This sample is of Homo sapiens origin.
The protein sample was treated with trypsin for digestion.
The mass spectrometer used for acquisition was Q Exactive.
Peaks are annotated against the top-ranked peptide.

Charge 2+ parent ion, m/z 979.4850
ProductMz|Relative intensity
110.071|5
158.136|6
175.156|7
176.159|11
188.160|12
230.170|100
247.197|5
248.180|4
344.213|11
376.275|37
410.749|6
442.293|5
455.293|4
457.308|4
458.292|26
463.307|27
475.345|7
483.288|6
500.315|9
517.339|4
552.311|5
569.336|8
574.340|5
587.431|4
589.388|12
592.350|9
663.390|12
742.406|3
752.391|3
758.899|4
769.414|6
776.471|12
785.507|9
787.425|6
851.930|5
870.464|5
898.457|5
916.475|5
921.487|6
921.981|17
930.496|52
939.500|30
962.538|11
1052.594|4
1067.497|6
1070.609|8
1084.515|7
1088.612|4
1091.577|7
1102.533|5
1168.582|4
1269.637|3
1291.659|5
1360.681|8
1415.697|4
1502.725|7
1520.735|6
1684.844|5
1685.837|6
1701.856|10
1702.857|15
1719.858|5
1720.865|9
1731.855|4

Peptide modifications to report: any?
Yes, the peptide is modified: a TMT 6/10/11-plex tag on the N-terminus, phosphorylation on S3 and a TMT 6/10/11-plex tag on K13.

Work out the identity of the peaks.
376.275 -> y1, 463.307 -> y2, 592.350 -> y3, 663.390 -> y4, 776.471 -> y5, 962.538 -> y7, 1091.577 -> y8, 1291.659 -> y10, 344.213 -> b1, 500.315 -> b2, 574.340 -> y3-H2O, 1360.681 -> y11-H3PO4, 758.899 -> y12-H3PO4++, 483.288 -> b2-NH3, 569.336 -> b3-H3PO4, 769.414 -> b5-H3PO4, 898.457 -> b6-H3PO4, 1084.515 -> b8-H3PO4, 930.496 -> p-H3PO4++, 230.170 -> whole tag

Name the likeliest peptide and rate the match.
[+229.1629]-NRS[+79.9663]AEEGELAESK[+229.1629], 99%

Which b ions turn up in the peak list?
b1 and b2.

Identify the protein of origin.
182 kDa tankyrase-1-binding protein (TNKS1BP1, Q9C0C2), residues 1664 to 1676.

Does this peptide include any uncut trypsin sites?
Yes: after R2 (1 in all).